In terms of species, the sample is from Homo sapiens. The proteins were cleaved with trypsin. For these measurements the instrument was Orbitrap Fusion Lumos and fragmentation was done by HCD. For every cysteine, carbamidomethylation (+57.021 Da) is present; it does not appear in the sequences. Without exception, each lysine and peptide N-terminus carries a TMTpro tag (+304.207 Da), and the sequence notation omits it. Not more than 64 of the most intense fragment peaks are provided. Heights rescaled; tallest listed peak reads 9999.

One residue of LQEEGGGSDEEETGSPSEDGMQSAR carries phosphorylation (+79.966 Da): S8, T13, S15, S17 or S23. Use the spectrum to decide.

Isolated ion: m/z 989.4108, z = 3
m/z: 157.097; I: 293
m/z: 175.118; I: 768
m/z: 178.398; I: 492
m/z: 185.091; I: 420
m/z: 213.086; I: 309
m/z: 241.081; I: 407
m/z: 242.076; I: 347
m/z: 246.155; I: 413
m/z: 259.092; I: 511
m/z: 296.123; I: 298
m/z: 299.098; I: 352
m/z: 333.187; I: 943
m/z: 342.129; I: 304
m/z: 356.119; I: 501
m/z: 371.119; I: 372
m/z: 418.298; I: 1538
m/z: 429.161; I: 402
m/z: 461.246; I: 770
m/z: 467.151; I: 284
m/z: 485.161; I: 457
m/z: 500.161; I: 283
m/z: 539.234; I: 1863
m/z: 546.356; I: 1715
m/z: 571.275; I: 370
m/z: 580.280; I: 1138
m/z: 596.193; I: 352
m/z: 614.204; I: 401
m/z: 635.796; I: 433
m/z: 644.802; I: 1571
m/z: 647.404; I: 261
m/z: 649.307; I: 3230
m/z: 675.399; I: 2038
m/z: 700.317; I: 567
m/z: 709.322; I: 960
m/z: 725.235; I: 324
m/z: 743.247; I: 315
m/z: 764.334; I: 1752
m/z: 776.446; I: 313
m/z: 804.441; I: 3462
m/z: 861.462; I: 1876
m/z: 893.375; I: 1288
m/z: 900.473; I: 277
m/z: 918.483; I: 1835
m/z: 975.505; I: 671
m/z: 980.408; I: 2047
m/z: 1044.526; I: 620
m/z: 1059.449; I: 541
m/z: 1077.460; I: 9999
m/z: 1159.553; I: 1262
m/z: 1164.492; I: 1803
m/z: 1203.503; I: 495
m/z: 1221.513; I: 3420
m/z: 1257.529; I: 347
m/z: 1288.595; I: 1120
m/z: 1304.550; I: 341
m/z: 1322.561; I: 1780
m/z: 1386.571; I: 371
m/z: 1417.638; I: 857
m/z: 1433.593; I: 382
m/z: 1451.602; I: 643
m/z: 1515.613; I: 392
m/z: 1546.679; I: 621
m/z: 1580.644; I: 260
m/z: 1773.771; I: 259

The site that agrees with y(13) at 1322.561, y(14) at 1451.602 and b(11) at 1515.613 is S8 and not T13. With the modification on S8 there is a fit to y(11) at 1164.492, y(12) at 1221.513 and y(13) at 1322.561; with it on S15 there is not. The site that agrees with y(9) at 980.408, y(10) at 1077.460 and y(12) at 1221.513 is S8 and not S17. The site of modification is S8; the peptide is LQEEGGGS[Phospho]DEEETGSPSEDGMQSAR.

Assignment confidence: 0.99
Ion assignments:
ion	m/z
int(SP-CO)	157.097
y(1)	175.118
int(SP)	185.091
int(EE-H2O)	241.081
y(2)	246.155
int(EE)	259.092
y(3)	333.187
b(1)	418.298
int(PSED)	429.161
y(4)	461.246
y(10)++	539.234
b(2)	546.356
a(3)	647.404
y(6)	649.307
b(3)	675.399
y(7)	764.334
a(4)	776.446
b(4)	804.441
b(5)	861.462
y(8)	893.375
b(6)-H2O	900.473
b(6)	918.483
b(7)	975.505
y(9)	980.408
b(8)-H3PO4	1044.526
y(10)-H2O	1059.449
y(10)	1077.460
b(9)-H3PO4	1159.553
y(11)	1164.492
y(12)-H2O	1203.503
y(12)	1221.513
b(9)	1257.529
b(10)-H3PO4	1288.595
y(13)-H2O	1304.550
y(13)	1322.561
b(10)	1386.571
b(11)-H3PO4	1417.638
y(14)-H2O	1433.593
y(14)	1451.602
b(11)	1515.613
b(12)-H3PO4	1546.679
y(15)	1580.644